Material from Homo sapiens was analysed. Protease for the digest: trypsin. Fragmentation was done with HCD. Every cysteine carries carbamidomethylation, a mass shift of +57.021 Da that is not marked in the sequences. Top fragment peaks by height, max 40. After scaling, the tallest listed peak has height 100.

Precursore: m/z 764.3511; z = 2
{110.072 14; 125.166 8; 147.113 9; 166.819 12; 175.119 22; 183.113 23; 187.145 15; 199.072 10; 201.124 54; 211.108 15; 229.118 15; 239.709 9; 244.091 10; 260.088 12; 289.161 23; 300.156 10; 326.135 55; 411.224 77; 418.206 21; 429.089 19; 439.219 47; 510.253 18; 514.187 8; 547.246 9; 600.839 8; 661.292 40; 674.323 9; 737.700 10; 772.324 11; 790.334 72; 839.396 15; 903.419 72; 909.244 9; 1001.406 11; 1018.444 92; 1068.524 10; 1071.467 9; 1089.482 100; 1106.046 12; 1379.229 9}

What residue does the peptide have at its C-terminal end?
Residue: arginine (R).

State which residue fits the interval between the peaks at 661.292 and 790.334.
Between the peaks lies a gap of 129.042, matching glutamate (E), for which the residue mass is 129.043.

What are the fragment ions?
y1 +R at 175.12, y2 +N at 289.16, y3 +E at 418.21, y4 +E at 547.25, y5 +N at 661.29, y6 +E at 790.33, y7 +I at 903.42, y8 +D at 1018.44, y9 +A at 1089.48, b2 +[-17.0265]-QV at 211.11, b3 +D at 326.14, b4 +I at 439.22, b5 +A at 510.25, y6-H2O at 772.32, y9-H2O at 1071.47, a2 at 183.11, a4 at 411.22, int(DI-CO) at 201.12, int(DI) at 229.12, int(EN) at 244.09, int(DIA) at 300.16

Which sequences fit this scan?
[-17.0265]-QVDIADIENEENR
Chance of being right: 0.99
Lower-ranked matches: none close

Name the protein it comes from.
NBAS subunit of NRZ tethering complex (NBAS, A2RRP1), residues 2144 to 2156.